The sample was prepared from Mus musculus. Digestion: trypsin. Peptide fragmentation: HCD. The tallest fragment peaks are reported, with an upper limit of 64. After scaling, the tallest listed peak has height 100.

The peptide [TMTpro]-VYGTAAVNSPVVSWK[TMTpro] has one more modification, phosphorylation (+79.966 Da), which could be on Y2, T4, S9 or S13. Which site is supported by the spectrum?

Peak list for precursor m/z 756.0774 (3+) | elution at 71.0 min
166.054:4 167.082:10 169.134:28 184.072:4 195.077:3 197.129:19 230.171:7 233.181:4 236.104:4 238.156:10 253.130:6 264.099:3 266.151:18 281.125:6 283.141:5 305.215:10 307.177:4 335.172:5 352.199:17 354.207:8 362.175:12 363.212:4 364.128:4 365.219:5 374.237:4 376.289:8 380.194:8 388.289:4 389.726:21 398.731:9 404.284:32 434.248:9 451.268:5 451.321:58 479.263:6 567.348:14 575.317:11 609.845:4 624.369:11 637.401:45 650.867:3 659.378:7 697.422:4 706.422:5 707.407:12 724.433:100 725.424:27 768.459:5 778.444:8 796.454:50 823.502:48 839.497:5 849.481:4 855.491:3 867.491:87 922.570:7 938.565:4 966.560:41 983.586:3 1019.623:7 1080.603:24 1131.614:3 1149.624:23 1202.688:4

With the modification at S9, the peptide reads [TMTpro]-VYGTAAVNS[Phospho]PVVSWK[TMTpro]. Placement on S9 fits y3 at 724.433, y4 at 823.502 and y6 at 1019.623; placement on S13 does not. Placement on S9 fits b5 at 796.454, b6 at 867.491 and b7 at 966.560; placement on T4 does not. S9 fits b5 at 796.454, b6 at 867.491 and b7 at 966.560; the alternative, Y2, fails to.

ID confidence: 0.99
Annotation: {"y3": 724.43, "b6": 867.49, "y1": 451.32, "b5": 796.45, "y4": 823.50, "y2": 637.40, "b7": 966.56, "b1": 404.28, "int. PV-CO": 169.13, "b4": 725.42, "b8": 1080.60, "b9-H3PO4": 1149.62, "int. PV": 197.13, "b2": 567.35, "b4-H2O": 707.41, "b3": 624.37, "tag ion": 305.22, "y3-NH3 2+": 354.21, "a1": 376.29, "b5-H2O": 778.44, "y6": 1019.62, "y5": 922.57, "a5": 768.46, "y3-H2O": 706.42, "a6": 839.50, "a4": 697.42, "int. S[Phospho]PV": 364.13, "a7": 938.57, "y8-H3PO4": 1202.69, "b6-H2O": 849.48}